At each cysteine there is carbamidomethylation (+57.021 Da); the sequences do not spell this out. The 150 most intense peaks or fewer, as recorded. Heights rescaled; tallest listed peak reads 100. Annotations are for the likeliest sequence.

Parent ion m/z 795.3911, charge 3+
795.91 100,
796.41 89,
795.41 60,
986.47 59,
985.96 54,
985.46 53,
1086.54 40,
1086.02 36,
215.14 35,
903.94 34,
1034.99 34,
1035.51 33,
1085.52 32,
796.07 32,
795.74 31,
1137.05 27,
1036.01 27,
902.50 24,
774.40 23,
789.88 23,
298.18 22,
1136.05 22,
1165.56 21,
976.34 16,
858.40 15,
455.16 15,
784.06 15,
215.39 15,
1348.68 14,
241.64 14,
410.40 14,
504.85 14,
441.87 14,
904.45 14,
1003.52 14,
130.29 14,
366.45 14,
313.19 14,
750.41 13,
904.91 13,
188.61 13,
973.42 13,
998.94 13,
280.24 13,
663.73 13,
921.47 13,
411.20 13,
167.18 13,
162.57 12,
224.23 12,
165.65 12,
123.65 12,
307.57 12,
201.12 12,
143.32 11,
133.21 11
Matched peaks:
215.14 b(2)+
298.18 b(3)-H2O+
313.19 int(AVAA)
789.88 y(15)++
902.50 y(9)+
903.94 y(16)++
985.46 y(17)++
985.96 y(17)++ M+1
986.47 y(17)++ M+2
1034.99 y(18)++
1085.52 y(19)++
1086.02 y(19)++ M+1
1136.05 y(20)++
Possible identities:
#1 ITTVYK[Succinyl]AM[Oxidation]EDDVDEAVAAAKK - 90%
Molecular formula: C102H166N24O39S
Calculated mass: 2383.1465 Da
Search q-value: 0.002
Protein: Aldehyde dehydrogenase 5, mitochondrial (ALD5, P40047)

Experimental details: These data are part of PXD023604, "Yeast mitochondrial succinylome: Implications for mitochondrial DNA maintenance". The sample comes from Saccharomyces cerevisiae. The study maps lysine succinylation of proteins in purified mitochondria of Saccharomyces cerevisiae. Mitoplasts from wild type and an LSC1 deletion strain (succinyl-CoA ligase subunit) were analysed in biological triplicates, with anti-succinyllysine enrichment and a protein background aliquot. Proteolysis was carried out with trypsin. Setup: LTQ Orbitrap Elite, HCD.